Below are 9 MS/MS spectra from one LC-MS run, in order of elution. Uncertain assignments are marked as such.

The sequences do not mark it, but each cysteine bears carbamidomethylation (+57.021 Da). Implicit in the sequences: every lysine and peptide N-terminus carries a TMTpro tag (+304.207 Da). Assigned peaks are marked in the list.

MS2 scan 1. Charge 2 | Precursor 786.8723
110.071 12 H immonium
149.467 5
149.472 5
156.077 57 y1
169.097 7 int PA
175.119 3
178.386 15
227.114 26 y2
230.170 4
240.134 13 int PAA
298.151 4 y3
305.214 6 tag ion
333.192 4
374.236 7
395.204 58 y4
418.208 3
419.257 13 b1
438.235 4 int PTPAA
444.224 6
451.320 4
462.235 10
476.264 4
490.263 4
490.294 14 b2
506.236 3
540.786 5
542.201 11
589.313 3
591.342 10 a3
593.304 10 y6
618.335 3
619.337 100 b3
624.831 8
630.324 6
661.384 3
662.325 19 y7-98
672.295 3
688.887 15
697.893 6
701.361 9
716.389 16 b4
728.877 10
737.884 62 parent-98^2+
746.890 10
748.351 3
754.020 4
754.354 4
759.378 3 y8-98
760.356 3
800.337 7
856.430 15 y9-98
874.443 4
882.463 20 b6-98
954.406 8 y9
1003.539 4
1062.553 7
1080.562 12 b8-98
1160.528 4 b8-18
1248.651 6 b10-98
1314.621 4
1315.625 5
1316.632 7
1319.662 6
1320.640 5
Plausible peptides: {"NAEPPS(+79.97)PTPAAH": 0.98}
Protein match: Adenylate cyclase type 6 (Adcy6, Q01341)

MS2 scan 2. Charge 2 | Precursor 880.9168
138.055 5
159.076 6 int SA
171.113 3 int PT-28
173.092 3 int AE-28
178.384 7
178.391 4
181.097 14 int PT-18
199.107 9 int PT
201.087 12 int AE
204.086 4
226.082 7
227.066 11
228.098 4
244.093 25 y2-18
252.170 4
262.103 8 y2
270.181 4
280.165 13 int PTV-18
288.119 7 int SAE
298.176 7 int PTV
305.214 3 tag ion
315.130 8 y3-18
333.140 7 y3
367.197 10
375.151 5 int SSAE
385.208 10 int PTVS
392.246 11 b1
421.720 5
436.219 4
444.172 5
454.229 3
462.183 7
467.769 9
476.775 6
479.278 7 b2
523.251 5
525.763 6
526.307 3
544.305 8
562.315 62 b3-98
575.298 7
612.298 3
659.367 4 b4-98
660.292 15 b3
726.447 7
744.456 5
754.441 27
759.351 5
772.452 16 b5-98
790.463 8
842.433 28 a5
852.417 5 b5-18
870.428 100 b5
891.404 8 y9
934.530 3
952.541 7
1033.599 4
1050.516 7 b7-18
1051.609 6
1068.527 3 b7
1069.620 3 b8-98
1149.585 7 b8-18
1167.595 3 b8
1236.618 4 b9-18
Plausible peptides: {"SST(+79.97)PLPTVSSSAEN": 0.95}
Protein match: Lamina-associated polypeptide 2, isoforms alpha/zeta (Tmpo, Q61033)

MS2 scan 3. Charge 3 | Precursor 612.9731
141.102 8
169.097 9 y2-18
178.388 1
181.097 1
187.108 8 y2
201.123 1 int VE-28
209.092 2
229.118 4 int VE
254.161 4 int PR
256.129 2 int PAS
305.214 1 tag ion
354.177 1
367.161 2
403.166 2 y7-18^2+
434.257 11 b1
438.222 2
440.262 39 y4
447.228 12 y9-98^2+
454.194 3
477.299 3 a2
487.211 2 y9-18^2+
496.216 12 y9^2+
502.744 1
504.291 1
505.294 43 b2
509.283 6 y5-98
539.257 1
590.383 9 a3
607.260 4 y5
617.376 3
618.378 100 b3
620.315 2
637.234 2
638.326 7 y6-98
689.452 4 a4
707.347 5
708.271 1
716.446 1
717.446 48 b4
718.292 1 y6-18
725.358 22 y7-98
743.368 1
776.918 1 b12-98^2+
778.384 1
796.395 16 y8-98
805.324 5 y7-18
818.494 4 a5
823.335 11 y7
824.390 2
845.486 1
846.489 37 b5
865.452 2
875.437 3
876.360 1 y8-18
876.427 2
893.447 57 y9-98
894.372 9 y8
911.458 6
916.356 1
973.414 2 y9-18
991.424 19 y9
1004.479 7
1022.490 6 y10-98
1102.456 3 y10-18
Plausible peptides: {"EALVEPASES(+79.97)PRPA": 0.99}
Protein match: Na(+)/H(+) exchange regulatory cofactor NHE-RF1 (Nherf1, P70441)

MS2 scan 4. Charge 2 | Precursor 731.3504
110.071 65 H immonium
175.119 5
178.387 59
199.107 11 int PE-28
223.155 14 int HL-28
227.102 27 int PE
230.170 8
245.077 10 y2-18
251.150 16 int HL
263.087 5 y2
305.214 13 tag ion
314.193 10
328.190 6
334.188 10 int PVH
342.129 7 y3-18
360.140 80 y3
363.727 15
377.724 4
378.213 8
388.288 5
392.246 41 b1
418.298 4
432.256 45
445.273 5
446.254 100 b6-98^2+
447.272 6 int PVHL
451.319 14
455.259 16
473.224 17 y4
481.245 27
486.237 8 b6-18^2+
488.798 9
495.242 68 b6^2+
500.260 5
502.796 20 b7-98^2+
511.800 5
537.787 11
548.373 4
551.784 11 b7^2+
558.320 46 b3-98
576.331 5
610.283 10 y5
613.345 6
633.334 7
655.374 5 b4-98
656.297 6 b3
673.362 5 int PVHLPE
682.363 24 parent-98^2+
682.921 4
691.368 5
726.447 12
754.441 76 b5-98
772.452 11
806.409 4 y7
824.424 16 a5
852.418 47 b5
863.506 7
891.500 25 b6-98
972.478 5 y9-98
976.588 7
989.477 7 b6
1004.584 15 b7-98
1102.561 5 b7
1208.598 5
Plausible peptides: {"SPS(+79.97)PVHLPED": 0.99}
Protein match: La-related protein 4B (Larp4b, Q6A0A2)

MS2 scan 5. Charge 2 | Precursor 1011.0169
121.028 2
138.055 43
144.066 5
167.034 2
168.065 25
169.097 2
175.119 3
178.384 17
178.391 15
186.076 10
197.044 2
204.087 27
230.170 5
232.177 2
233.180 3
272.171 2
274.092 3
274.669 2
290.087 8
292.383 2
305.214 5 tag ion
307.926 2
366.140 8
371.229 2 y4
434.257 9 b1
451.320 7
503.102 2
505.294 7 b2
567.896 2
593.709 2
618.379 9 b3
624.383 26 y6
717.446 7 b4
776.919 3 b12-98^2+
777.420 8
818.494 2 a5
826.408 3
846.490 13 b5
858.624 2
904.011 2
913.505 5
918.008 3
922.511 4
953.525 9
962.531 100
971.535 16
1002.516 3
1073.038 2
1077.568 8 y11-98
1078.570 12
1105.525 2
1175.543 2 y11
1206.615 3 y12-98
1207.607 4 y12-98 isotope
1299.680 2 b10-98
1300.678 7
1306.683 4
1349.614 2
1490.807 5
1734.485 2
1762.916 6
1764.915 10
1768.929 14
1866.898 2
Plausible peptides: {"EALVEPASES(+79.97)PRPALA": 0.80, "EALVEPAS(+79.97)ESPRPALA": 0.10}
These differ only in where the modification sits.
Protein match: Na(+)/H(+) exchange regulatory cofactor NHE-RF1 (Nherf1, P70441)

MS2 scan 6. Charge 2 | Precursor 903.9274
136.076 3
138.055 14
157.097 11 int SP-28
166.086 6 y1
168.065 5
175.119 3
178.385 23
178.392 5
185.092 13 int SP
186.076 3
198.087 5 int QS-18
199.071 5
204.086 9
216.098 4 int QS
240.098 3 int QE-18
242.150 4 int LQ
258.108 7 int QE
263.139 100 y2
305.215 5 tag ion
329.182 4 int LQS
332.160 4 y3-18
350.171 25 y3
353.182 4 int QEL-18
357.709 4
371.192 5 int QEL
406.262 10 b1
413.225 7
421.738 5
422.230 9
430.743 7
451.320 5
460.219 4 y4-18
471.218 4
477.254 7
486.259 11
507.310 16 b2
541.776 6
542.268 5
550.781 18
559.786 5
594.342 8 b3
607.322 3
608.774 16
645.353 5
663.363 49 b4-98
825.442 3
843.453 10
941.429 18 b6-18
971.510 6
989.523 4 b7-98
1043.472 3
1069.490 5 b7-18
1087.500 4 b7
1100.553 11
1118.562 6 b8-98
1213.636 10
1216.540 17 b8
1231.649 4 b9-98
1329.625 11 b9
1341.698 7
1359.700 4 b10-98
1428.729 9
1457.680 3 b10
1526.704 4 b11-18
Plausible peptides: {"TTSS(+79.97)PTQELQSPF": 0.98}

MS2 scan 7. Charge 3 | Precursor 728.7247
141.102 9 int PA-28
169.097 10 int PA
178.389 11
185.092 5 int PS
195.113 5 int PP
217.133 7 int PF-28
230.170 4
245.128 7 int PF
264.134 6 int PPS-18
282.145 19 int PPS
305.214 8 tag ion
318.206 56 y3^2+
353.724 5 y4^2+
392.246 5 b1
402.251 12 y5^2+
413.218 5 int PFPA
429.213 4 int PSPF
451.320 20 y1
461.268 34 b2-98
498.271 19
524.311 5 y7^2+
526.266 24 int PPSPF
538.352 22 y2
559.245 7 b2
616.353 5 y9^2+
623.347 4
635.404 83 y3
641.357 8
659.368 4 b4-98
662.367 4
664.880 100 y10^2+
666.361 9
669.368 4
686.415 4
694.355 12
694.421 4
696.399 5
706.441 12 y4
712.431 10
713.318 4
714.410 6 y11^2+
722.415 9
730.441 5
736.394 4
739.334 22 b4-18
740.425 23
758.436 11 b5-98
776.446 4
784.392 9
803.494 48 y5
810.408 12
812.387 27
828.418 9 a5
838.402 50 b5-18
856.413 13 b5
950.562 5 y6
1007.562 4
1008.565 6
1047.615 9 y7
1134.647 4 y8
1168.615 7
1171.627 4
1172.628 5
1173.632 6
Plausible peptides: {"SS(+79.97)PTVPPSPFPAPSK": 0.99}
Protein match: Transforming growth factor beta-1-induced transcript 1 protein (Tgfb1i1, Q62219)

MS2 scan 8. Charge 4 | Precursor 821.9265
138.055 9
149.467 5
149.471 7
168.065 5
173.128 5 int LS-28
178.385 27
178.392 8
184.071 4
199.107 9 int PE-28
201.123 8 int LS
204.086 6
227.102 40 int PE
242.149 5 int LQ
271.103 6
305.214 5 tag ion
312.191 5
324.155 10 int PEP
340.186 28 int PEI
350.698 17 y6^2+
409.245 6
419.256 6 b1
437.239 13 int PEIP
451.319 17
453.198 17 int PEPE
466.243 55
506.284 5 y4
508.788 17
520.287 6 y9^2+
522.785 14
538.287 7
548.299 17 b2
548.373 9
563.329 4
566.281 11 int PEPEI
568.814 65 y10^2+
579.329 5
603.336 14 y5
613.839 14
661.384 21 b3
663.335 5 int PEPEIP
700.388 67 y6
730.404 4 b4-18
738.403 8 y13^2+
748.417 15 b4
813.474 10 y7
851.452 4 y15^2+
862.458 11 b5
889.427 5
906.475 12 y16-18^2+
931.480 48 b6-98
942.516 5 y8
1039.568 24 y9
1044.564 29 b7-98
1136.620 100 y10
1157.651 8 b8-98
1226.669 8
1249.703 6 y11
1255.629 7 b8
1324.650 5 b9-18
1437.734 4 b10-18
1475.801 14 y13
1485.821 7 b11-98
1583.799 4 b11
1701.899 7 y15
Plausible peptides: {"NELSNS(+79.97)ILSLQPEPEIPPELPPPRPH": 0.98}
Protein match: Ras-related protein Rab-12 (Rab12, P35283)

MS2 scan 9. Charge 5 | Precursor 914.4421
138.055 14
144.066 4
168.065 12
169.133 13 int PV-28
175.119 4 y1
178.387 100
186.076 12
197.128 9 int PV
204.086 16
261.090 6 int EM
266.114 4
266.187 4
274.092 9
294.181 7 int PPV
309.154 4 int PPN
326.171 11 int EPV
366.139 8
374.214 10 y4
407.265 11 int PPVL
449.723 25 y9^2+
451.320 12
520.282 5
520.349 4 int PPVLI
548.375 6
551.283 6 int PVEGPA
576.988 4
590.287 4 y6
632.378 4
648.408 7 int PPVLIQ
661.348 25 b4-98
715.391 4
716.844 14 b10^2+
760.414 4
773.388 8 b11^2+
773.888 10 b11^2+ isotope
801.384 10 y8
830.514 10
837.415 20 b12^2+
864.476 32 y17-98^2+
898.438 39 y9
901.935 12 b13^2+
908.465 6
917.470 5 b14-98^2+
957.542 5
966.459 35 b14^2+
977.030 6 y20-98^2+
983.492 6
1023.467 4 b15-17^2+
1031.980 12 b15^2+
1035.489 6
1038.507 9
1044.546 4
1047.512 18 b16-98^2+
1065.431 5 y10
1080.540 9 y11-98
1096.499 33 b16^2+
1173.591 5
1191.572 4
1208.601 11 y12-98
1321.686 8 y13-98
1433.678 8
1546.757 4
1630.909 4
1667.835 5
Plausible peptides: {"EASS(+79.97)PPTHIQLQEEMEPVEGPAPPVLIQLS(+79.97)PPNTDAGAR isolated at M+1": 0.75, "EAS(+79.97)SPPTHIQLQEEMEPVEGPAPPVLIQLS(+79.97)PPNTDAGAR isolated at M+1": 0.25}
These differ only in where the modification sits.
Protein match: Apoptotic chromatin condensation inducer in the nucleus (Acin1, Q9JIX8)

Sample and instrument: Sampled organism(s): Mus musculus. Digestion enzyme: trypsin. Method used for fragmentation: HCD.